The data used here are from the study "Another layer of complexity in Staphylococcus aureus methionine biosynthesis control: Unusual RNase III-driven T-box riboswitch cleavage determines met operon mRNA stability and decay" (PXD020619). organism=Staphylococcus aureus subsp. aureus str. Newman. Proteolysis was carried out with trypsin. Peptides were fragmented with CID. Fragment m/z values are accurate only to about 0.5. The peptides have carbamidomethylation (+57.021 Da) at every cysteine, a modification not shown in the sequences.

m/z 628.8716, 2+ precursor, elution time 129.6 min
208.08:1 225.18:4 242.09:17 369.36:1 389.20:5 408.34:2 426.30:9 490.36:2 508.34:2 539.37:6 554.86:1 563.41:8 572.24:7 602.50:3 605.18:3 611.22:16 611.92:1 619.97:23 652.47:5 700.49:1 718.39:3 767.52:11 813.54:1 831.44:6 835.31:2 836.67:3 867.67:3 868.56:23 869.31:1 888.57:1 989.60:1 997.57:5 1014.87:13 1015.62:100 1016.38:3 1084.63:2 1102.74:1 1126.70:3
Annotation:
- 369.36: y3 +TIK(+8.01)
- 426.30: y4 +G
- 539.37: y5 +L
- 652.47: y6 +I
- 767.52: y7 +D
- 868.56: y8 +T
- 1015.62: y9 +F
- 572.24: y10^2 +Q
- 242.09: b2 +LQ
- 389.20: b3 +F
- 605.18: b5 +TD
- 718.39: b6 +I
- 831.44: b7 +L
- 888.57: b8 +G
- 989.60: b9 +T
- 997.57: y9-H2O
- 1126.70: y10-NH3
- 563.41: y10-H2O^2
- 225.18: b2-NH3
- 1084.63: b10-H2O
- 619.97: precursor-H2O^2
Possible identities:
- LQFTDILGTIK(+8.01) (very strong, 99%)
Monoisotopic mass: 1255.7267 Da
Precursor mass error: +1.5 ppm
Matched intensity: 81%